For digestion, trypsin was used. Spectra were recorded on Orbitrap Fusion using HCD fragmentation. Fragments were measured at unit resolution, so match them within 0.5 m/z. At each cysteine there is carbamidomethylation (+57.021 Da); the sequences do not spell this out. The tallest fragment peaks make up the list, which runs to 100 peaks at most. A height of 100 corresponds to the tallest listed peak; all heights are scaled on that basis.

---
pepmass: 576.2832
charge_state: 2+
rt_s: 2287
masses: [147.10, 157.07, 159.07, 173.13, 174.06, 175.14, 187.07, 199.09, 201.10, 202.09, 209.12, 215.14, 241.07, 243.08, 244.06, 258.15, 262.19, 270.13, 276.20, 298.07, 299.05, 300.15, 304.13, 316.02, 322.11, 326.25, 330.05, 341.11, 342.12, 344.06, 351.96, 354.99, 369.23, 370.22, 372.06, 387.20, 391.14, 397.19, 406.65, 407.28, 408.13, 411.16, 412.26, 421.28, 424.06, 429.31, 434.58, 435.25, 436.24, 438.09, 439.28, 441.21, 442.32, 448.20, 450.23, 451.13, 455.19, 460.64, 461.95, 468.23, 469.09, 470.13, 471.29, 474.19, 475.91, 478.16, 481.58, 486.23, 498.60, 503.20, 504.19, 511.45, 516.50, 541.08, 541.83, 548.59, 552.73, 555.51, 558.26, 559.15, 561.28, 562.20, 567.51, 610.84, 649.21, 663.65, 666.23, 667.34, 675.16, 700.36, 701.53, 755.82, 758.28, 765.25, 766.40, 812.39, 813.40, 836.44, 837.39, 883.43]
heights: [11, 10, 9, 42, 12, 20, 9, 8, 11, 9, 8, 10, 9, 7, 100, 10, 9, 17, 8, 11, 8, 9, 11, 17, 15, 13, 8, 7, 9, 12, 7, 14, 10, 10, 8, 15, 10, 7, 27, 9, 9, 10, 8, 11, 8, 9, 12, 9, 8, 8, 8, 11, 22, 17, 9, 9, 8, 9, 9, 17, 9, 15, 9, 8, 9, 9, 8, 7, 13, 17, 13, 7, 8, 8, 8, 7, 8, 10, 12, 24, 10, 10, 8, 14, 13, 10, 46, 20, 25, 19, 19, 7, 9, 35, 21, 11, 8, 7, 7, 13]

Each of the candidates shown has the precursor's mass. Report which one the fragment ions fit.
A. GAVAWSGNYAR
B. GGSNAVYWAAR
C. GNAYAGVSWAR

Choice B (GGSNAVYWAAR).

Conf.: very high, 99%
Matched peaks: 157.07: y1-H2O+, 159.07: imm W, 175.14: y1+, 298.07: b4-H2O+, 316.02: b4+, 387.20: b5+, 468.23: b6-H2O+, 503.20: y4+, 649.21: b7+, 666.23: y5+, 667.34: y5+ isotope, 765.25: y6+, 766.40: y6+ isotope, 836.44: y7+